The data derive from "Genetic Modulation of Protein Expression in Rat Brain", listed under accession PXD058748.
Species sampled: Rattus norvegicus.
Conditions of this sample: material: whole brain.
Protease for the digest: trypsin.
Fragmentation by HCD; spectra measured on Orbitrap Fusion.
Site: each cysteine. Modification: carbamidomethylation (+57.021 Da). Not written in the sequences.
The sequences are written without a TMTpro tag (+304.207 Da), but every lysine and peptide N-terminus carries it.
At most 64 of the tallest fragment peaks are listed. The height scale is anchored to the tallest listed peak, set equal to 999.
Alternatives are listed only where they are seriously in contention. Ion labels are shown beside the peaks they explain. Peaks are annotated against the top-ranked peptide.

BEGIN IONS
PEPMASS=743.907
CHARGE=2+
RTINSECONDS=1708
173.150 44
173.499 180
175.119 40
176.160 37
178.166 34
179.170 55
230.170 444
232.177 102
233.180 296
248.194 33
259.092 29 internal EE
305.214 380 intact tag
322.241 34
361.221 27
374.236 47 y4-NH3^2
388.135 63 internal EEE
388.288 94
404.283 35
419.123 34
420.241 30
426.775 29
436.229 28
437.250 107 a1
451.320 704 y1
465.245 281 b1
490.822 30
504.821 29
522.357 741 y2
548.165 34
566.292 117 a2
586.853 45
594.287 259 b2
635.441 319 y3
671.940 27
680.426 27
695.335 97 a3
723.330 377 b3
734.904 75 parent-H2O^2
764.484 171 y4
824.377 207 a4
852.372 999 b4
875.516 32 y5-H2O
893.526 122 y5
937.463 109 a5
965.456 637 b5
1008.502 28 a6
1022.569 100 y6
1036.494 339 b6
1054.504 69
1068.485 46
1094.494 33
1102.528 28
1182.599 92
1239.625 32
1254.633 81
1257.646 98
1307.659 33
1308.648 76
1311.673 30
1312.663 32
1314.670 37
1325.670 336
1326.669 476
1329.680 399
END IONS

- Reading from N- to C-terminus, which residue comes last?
  The residue is lysine (K).

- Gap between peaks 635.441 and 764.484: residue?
  Difference 129.043, in line with glutamate (E) (residue mass 129.043).

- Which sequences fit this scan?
  - CEEEIAK [0.99]

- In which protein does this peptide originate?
  Kinesin-1 heavy chain (Kif5b, Q2PQA9), residues 421 to 427.

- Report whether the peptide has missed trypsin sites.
  No missed cleavages.

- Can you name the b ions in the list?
  b1, b2, b3, b4, b5 and b6.

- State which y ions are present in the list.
  y1, y2, y3, y4, y5 and y6.